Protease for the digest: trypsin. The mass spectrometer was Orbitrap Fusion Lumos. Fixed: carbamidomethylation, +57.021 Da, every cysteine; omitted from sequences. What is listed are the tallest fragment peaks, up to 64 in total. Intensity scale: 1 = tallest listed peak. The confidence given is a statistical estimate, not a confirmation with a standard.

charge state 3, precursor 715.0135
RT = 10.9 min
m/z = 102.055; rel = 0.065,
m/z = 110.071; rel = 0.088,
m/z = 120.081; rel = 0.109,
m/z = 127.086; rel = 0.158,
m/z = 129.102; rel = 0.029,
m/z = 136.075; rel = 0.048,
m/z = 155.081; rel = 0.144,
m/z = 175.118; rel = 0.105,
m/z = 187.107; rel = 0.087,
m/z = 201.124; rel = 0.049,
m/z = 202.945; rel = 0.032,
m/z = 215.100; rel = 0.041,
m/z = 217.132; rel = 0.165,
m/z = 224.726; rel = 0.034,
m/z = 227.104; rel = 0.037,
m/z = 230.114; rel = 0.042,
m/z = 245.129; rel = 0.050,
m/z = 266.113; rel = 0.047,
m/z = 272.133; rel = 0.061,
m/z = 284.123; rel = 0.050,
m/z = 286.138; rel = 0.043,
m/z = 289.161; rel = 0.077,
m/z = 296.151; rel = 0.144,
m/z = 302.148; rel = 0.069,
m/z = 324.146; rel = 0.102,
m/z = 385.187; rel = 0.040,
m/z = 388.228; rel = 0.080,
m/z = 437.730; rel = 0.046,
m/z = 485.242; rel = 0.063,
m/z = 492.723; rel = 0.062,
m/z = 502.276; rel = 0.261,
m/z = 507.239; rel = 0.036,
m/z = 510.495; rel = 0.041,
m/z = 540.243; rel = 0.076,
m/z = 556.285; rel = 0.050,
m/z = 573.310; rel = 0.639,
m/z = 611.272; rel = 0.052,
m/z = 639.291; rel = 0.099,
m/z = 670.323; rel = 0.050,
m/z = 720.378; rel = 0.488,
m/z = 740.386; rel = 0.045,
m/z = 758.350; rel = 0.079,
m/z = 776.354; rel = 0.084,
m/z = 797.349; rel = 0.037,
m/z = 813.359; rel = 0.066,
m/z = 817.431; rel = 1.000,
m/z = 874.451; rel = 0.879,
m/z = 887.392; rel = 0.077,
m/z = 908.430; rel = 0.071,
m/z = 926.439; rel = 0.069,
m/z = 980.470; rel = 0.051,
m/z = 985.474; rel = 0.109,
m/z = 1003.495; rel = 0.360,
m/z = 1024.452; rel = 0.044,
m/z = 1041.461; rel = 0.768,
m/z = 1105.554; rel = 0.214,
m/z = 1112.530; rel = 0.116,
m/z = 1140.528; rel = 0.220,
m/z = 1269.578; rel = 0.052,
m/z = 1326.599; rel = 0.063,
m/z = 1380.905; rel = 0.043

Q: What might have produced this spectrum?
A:
* GPEFAHSSIDVEGPFANVNR | 99%

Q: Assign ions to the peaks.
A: y7 (817.43); y8 (874.45); b10 (1041.46); y5 (573.31); y6 (720.38); y9 (1003.50); y4 (502.28); b11 (1140.53); int PF-CO (217.13); a2 (127.09); b2 (155.08); a11 (1112.53); imm(F) (120.08); y9-H2O (985.47); y1 (175.12); b6 (639.29); imm(H) (110.07); y3 (388.23); y2 (289.16); b9-H2O (908.43); int GPF (302.15); b9 (926.44); b8 (813.36); imm(E) (102.06); b13 (1326.60); y4-NH3 (485.24); y2-NH3 (272.13); b12 (1269.58); b3 (284.12); y5-NH3 (556.29); int PF (245.13); int SI (201.12); b3-H2O (266.11); y8 2+ (437.73); int VEG (286.14); int PE (227.10)

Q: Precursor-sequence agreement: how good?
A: A theoretical m/z of 715.0116 puts the error at +2.6 ppm.

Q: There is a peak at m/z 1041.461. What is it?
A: That's b10 at m/z 1041.461, in other words the first 10 residues (GPEFAHSSID), charge 1+.

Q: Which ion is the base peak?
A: m/z 817.431 represents y7, namely the last 7 residues (PFANVNR), charge 1+.

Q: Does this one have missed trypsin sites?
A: Missed sites: 0.